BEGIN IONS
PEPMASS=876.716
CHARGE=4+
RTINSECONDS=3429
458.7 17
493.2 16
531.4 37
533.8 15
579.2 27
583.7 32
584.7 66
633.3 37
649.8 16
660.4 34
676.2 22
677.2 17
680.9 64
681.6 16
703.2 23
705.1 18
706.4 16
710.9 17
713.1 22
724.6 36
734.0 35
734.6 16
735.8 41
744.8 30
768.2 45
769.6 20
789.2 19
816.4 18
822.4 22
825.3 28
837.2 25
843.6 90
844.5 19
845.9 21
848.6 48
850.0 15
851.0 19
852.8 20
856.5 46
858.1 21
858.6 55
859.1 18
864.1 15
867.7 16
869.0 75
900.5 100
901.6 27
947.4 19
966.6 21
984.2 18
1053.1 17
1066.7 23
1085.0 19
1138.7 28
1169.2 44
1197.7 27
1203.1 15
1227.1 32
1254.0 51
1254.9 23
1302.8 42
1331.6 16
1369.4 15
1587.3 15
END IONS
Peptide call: [TMTpro]-GLTGPIGPP[Oxidation]GPAGAP[Oxidation]GDK[TMTpro]GEAGPSGPP[Oxidation]GPTGAR
Reliability: less likely
Neutral mass: 3502.835 Da
What each peak is: y12++ 533.8; b4 633.3; y19+++ 680.9; y8 768.2; y9 825.3; b6 843.6; b6 iso1 844.5; y26+++ 869.0; b7 900.5; b7 iso1 901.6; y21++ 1085.0; y23++ 1169.2; y24++ 1197.7; y25++ 1254.0; y26++ 1302.8

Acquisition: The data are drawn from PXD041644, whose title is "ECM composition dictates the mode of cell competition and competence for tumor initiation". Source species: Mus musculus. Sample details: material: dermis. Protein digestion was performed with trypsin. MS/MS on Orbitrap Fusion Lumos, fragmentation by CID. Fragment tolerance: 0.5 m/z.